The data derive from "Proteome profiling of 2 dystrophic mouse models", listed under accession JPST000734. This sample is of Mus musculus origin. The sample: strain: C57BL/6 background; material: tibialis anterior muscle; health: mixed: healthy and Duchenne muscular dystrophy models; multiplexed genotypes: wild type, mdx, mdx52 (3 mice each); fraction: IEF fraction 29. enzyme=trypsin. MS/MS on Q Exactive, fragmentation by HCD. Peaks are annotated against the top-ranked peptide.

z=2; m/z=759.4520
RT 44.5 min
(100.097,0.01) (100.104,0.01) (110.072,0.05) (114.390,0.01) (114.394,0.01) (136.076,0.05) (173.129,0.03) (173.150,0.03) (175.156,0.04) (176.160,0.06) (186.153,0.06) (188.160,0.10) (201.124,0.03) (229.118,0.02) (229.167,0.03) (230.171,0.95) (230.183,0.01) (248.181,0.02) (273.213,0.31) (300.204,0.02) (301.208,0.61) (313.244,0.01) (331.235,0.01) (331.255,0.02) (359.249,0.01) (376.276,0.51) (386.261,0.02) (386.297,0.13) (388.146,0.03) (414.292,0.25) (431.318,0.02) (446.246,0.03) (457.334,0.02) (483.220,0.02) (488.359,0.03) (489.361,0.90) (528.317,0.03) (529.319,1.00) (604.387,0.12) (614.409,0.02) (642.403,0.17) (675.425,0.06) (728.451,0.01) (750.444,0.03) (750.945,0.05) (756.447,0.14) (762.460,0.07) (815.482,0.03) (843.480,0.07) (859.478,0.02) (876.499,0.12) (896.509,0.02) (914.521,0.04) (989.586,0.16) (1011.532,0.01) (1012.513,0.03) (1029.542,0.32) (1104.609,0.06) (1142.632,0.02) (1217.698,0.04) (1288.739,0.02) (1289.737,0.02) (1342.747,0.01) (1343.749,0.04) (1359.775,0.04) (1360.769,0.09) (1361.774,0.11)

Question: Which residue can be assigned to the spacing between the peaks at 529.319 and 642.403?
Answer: The residue matching the gap of 113.084 is leucine or isoleucine (L/I), residue mass 113.084.

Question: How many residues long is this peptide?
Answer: Number of residues: 10.

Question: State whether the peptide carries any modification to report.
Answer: Yes. Modification entry: a TMT 6/10/11-plex tag on the N-terminus and a TMT 6/10/11-plex tag on K10.

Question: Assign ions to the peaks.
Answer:
- 529.319: b3
- 230.171: cleaved tag
- 489.361: y2
- 301.208: b1
- 376.276: y1
- 1029.542: b8
- 273.213: a1
- 414.292: b2
- 642.403: b4
- 989.586: y7
- 756.447: b5
- 386.297: a2
- 876.499: y6
- 604.387: y3
- 762.460: y5
- 843.480: b6
- 675.425: y4
- 1104.609: y8
- 750.945: prec-NH3++
- 1217.698: y9
- 914.521: b7
- 1012.513: b8-NH3
- 815.482: a6
- 201.124: int(ID-CO)
- 750.444: prec-H2O++
- 388.146: int(NSAD)
- 614.409: a4
- 229.118: int(ID)
- 1142.632: b9
- 859.478: y6-NH3
- 896.509: b7-H2O
- 728.451: a5
- 1011.532: b8-H2O
- 359.249: y1-NH3

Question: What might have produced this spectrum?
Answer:
1) [TMT6plex]-AIDINSADIK[TMT6plex] (99%)

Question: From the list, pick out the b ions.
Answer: b1, b2, b3, b4, b5, b6, b7, b8 and b9.

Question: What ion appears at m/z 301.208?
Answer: For m/z 301.208, the assignment is b1: the first residue (A), charge 1+.

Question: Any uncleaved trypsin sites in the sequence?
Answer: There are none.